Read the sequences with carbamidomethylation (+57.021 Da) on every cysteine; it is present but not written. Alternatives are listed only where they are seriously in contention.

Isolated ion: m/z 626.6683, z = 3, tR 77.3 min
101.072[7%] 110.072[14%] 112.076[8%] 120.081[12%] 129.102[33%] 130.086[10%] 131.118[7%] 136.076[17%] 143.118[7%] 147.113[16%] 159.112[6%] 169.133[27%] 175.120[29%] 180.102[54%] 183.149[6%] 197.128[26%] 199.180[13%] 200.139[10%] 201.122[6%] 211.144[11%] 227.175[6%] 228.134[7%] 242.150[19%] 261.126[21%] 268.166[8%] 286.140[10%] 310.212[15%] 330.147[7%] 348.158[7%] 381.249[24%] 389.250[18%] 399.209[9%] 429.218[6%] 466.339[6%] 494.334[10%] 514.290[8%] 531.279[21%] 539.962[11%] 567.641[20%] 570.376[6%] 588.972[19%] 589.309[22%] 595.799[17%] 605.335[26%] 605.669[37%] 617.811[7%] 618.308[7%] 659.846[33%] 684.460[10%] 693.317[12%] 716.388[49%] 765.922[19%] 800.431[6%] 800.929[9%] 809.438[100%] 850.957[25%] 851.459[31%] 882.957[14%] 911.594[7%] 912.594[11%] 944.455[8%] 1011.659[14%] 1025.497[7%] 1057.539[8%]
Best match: IM(ox)SVIKEWGTGRDTLR
Estimated confidence: 99%
Modifications: oxidation on M2 | Molecular formula: C81H136N24O25S | Calculated monoisotopic mass: 1876.9829 Da | Intensity explained: 52% | Cleavages seen: 9 of 15 | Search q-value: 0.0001 | Source protein: Sarcoplasmic/endoplasmic reticulum calcium ATPase 1 (Atp2a1, Q8R429) | Neutral mass: 1876.983 Da | Order not fixed by the main ion series: W8-D13, T14-L15
Assignments:
175.120	y1
197.128	b2-CH4SO
261.126	b2
330.147	b3-H2O
348.158	b3
389.250	y3
429.218	b4-H2O
531.279	y9++
539.962	y14+++
588.972	y15+++
589.309	y15+++ isotope
595.799	y10++
605.335	prec-CH4SO+++
605.669	prec-CH4SO+++ isotope
659.846	y11++
716.388	y12++
765.922	y13++
800.929	y14-NH3++
809.438	y14++
850.957	y15-CH4SO++
851.459	y15-CH4SO++ isotope
882.957	y15++

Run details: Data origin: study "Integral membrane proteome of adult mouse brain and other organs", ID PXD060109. The sample comes from Mus musculus. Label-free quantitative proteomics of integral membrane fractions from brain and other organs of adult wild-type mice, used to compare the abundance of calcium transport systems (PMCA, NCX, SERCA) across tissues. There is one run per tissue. Sample conditions: genotype: wild type; material: skeletal muscle; extract: integral membrane fraction (carbonate-extracted); time: adult. The protease used was trypsin.